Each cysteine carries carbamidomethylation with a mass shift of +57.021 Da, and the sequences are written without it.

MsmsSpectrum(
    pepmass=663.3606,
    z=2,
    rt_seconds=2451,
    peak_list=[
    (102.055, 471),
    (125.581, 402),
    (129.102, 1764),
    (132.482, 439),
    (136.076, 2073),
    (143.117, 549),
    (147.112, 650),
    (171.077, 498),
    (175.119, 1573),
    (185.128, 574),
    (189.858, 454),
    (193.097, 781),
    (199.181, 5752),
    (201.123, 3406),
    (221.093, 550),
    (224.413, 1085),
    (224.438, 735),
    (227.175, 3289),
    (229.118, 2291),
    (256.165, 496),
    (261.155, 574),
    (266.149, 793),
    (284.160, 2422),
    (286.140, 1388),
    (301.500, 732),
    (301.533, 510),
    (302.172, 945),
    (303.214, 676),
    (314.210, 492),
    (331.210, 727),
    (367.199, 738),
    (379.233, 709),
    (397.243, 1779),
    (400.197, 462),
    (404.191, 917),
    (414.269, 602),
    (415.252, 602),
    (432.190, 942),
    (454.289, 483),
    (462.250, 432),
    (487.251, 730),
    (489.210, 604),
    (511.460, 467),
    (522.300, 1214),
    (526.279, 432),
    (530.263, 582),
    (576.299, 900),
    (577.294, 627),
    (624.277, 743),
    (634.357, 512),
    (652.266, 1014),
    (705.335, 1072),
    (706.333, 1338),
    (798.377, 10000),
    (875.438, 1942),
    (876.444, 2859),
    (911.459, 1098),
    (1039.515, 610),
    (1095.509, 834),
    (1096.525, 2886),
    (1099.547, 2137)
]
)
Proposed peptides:
1. ILSTLPGGGYGYK 99%
PTMs: none
Molecular formula: C62H96N14O18
Explained intensity: 46%
Neutral mass: 1324.707 Da
Order not shown by the fragments: P6-G9, G11-Y12
Interpreted peaks: 147.112 y1, 367.199 y3, 530.263 y4, 798.377 y8, 911.459 y9, 1099.547 y11, 227.175 b2, 314.210 b3, 415.252 b4, 129.102 y1-H2O, 397.243 b4-H2O, 199.181 a2, 284.160 internal LST-H2O, 302.172 internal LST, 432.190 internal PGGGY, 489.210 internal PGGGYG, 136.076 immonium Y

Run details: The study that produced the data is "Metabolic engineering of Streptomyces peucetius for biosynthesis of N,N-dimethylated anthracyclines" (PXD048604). This sample is of Streptomyces peucetius subsp. caesius origin. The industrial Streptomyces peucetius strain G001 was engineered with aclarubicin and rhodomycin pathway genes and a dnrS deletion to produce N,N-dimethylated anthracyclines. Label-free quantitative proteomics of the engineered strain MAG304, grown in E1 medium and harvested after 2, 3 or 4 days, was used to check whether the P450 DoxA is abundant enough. Cleaved with trypsin. Instrument: Q Exactive HF; fragmentation: HCD.